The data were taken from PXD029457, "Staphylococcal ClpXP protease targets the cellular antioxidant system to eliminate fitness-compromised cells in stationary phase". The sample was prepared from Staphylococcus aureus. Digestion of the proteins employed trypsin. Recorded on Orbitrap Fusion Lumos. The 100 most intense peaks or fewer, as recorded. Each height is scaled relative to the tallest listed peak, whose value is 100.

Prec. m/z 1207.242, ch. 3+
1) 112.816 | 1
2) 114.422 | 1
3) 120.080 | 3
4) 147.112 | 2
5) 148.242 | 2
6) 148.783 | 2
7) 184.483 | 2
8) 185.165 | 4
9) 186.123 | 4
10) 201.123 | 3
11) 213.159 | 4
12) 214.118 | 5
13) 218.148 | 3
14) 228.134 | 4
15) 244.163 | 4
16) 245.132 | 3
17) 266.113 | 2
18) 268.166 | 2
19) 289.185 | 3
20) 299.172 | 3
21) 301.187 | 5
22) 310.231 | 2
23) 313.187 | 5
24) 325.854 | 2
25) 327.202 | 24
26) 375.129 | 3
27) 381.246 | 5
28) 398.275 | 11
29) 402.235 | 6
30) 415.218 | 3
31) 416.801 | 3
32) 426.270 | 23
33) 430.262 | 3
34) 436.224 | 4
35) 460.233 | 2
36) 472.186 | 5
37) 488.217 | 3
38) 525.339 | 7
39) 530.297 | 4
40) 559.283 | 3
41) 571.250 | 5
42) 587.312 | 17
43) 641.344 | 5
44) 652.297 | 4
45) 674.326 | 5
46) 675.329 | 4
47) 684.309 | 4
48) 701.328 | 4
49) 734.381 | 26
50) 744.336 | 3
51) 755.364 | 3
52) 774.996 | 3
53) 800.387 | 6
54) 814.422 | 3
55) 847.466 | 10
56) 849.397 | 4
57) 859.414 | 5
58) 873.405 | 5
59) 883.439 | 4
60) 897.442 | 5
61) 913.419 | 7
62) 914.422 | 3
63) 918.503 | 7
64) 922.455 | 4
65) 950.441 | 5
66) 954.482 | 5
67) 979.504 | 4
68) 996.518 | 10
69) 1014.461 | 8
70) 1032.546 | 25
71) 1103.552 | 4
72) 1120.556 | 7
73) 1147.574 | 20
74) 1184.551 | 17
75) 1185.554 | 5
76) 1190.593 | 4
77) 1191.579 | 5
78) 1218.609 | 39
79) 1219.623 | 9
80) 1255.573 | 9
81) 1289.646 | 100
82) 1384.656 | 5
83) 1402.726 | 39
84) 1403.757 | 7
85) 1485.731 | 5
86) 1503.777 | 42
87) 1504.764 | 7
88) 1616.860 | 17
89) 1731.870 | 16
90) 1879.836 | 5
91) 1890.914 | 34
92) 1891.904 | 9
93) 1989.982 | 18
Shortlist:
* LMEATLEAITFDELVGIQDM[Oxidation]GAAGLTSSSSEM[Oxidation]AAK - fairly confident
Modified residues: oxidation on M20 and oxidation on M32
Calculated monoisotopic mass: 3618.6991 Da
Cleavages seen: 10 of 34
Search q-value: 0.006
Order not shown by the fragments: L1-M2, E3-A8, I9-A22, G24-L25, T26-S29, S30-E31
What each peak is: 1184.55 (y12), 1255.57 (y13), 1014.46 (y10), 641.34 (b6-H2O), 950.44 (y10-CH4SO), 954.48 (b9-H2O), 1185.55 (y12 M+1), 859.41 (b8), 1191.58 (y13-CH4SO), 849.40 (y9-CH4SO), 675.33 (y7-CH4SO), 436.22 (y4), 652.30 (y6), 120.08 (imm(F)), 289.19 (y3), 245.13 (b2), 201.12 (y2-NH3), 218.15 (y2), 147.11 (y1)